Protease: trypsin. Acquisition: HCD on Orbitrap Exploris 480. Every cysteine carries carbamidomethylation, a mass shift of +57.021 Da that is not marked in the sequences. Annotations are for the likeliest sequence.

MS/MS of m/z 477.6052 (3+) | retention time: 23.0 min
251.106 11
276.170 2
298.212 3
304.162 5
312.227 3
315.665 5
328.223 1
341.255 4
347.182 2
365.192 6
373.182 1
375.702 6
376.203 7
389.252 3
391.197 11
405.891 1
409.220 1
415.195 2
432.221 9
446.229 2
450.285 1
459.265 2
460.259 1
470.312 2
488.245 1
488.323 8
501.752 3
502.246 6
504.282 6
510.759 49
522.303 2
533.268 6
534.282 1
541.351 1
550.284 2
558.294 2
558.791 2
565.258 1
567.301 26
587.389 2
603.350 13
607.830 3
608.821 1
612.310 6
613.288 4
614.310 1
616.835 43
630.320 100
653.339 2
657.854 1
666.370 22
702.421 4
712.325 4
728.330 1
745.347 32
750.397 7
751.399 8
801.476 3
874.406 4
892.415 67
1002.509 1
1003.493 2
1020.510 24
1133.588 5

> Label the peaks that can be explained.
276.170 -> internal KF; 298.212 -> b3; 304.162 -> y2; 312.227 -> internal VVL; 315.665 -> y5++; 341.255 -> internal VLK; 389.252 -> internal LKF; 391.197 -> internal KFD; 415.195 -> y3-NH3; 432.221 -> y3; 488.323 -> internal VLKF; 501.752 -> y8-H2O++; 502.246 -> y8-NH3++; 504.282 -> internal LKFD; 510.759 -> y8++; 533.268 -> y4; 558.294 -> y9-H2O++; 558.791 -> y9-NH3++; 567.301 -> y9++; 607.830 -> y10-H2O++; 612.310 -> y5-H2O; 613.288 -> y5-NH3; 616.835 -> y10++; 630.320 -> y5; 657.854 -> y11-NH3++; 666.370 -> y11++; 745.347 -> y6; 874.406 -> y7-H2O; 892.415 -> y7; 1002.509 -> y8-H2O; 1003.493 -> y8-NH3; 1020.510 -> y8; 1133.588 -> y9

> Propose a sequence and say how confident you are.
VVVLKFDPTQER (99%)

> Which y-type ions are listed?
y2, y3, y4, y5, y6, y7, y8, y9, y10 and y11.

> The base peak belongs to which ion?
m/z 630.320 = y5; the last 5 residues (PTQER), charge 1+.